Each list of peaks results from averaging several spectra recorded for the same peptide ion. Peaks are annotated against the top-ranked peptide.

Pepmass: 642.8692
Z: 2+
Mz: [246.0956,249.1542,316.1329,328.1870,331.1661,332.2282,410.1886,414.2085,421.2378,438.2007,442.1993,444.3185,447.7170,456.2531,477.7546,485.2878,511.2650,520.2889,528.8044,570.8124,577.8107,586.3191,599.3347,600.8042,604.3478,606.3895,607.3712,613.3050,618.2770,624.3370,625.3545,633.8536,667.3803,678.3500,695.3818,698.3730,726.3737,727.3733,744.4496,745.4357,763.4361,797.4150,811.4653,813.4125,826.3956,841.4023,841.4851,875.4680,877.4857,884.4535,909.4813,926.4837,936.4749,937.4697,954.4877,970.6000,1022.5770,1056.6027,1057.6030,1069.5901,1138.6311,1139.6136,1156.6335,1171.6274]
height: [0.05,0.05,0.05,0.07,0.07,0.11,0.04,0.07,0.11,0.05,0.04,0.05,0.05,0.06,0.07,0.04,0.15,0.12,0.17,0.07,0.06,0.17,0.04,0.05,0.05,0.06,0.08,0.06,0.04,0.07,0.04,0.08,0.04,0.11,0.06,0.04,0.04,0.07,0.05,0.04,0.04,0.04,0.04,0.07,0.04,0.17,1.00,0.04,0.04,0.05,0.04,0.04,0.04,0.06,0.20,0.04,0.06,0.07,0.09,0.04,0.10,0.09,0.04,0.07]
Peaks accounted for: 331.1661 -> b6-NH3^2+, 414.2085 -> internal HYI, 421.2378 -> y7^2+, 444.3185 -> y4, 477.7546 -> b8^2+, 485.2878 -> y8^2+, 511.2650 -> internal PHYI, 520.2889 -> y9-NH3^2+, 528.8044 -> y9^2+, 577.8107 -> y10-NH3^2+, 586.3191 -> y10^2+, 607.3712 -> y5, 624.3370 -> internal PHYII, 633.8536 -> prec-H2O^2+, 678.3500 -> b6, 695.3818 -> internal PHYIIA, 744.4496 -> y6, 813.4125 -> a7, 841.4023 -> b7, 841.4851 -> y7, 926.4837 -> a8, 936.4749 -> b8-H2O, 937.4697 -> b8-NH3, 954.4877 -> b8, 1056.6027 -> y9, 1138.6311 -> b10, 1171.6274 -> y10
Best hit: IDSKPHYIIAK (firm, 99%)
Bonds covered: 9 of 10
Residues whose order the peaks leave open: I9-A10

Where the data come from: Taxon: Zea mays. The spectra were recorded with CID fragmentation.